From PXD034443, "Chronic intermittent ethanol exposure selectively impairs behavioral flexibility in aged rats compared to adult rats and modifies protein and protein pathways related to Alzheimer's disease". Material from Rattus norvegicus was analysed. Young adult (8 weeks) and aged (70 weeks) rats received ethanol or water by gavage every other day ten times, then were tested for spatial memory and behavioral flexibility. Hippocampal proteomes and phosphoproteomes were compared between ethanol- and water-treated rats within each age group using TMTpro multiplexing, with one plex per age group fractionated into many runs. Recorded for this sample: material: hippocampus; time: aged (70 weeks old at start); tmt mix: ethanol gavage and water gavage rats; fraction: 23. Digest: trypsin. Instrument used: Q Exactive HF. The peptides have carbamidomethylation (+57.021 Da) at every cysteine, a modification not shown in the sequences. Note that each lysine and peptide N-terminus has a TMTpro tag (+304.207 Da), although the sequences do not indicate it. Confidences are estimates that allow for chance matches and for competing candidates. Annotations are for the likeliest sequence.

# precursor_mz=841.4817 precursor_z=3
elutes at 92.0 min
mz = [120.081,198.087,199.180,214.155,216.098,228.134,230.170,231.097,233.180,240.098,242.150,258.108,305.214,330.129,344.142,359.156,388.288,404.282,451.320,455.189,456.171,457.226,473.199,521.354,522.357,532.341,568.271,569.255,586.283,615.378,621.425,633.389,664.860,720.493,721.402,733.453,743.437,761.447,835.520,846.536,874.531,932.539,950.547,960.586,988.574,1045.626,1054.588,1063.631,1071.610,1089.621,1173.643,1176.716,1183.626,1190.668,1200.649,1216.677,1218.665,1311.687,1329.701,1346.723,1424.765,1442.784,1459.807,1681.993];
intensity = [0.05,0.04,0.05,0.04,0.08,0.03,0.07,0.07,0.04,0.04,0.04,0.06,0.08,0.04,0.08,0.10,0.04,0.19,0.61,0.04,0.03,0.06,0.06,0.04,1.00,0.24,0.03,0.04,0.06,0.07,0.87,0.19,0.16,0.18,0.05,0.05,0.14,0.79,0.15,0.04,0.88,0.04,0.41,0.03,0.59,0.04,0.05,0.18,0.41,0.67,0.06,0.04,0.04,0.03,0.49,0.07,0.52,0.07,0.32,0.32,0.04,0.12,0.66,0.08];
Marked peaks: 451.32: y1, 522.36: y2, 621.43: y3, 720.49: y4, 835.52: y5, 950.55: y6, 1063.63: y7, 1176.72: y8, 404.28: b1, 532.34: b2, 633.39: b3, 761.45: b4, 874.53: b5, 988.57: b6, 1089.62: b7, 1218.67: b8, 1346.72: b9, 1459.81: b10, 932.54: y6-H2O, 1045.63: y7-H2O, 615.38: b3-H2O, 743.44: b4-H2O, 1071.61: b7-H2O, 1200.65: b8-H2O, 1329.70: b9-NH3, 1442.78: b10-NH3, 733.45: a4, 846.54: a5, 1190.67: a8, 198.09: int. NT-H2O, 214.16: int. QL-CO, 216.10: int. NT, 228.13: int. LN, 231.10: int. TE, 240.10: int. EQ-H2O, 242.15: int. QL, 258.11: int. EQ, 330.13: int. DDV, 359.16: int. TEQ, 457.23: int. LIDD, 473.20: int. NTEQ, 305.21: whole tag
Match: VQTQLNTEQLIDDVVAK 99%
Modified residues: only the fixed ones
Monoisotopic mass: 2521.4249 Da
Precursor mass error: -0.6 ppm
Bonds covered: 16 of 16
Stretches of unproven order: none